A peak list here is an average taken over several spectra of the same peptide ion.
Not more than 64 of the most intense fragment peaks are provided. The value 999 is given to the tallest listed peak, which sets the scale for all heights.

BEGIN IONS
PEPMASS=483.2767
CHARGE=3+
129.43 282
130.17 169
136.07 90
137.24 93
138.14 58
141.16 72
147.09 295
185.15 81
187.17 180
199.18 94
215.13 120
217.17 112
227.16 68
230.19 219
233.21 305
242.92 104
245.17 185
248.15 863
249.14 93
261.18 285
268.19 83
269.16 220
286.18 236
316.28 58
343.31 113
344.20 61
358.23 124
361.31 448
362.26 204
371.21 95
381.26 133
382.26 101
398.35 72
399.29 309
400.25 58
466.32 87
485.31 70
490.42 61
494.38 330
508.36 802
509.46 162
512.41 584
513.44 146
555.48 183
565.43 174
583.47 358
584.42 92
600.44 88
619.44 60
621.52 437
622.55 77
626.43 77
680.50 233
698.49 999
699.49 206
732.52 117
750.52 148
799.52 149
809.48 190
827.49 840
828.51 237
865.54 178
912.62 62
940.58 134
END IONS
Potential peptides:
- ERLLADELFLTK (0.99)
Modified residues: none; Molecular formula: C66H110N16O20; Theoretical neutral mass: 1446.8082 Da; Share of listed intensity explained: 72%
Labelled peaks: 147.09 y1, 248.15 y2, 361.31 y3, 508.36 y4, 621.52 y5, 750.52 y6, 865.54 y7, 286.18 b2, 399.29 b3, 512.41 b4, 583.47 b5, 698.49 b6, 827.49 b7, 940.58 b8, 130.17 y1-NH3, 230.19 y2-H2O, 343.31 y3-H2O, 490.42 y4-H2O, 732.52 y6-H2O, 268.19 b2-H2O, 269.16 b2-NH3, 381.26 b3-H2O, 494.38 b4-H2O, 565.43 b5-H2O, 809.48 b7-H2O, 371.21 a3, 912.62 a8, 400.25 b3 isotope, 509.46 y4 isotope, 513.44 b4 isotope, 584.42 b5 isotope, 622.55 y5 isotope, 699.49 b6 isotope, 828.51 b7 isotope

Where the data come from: Sample source (organism): Zea mays. Ion dissociation was performed by HCD. Fragment masses are of low resolution, good to about 0.5 m/z.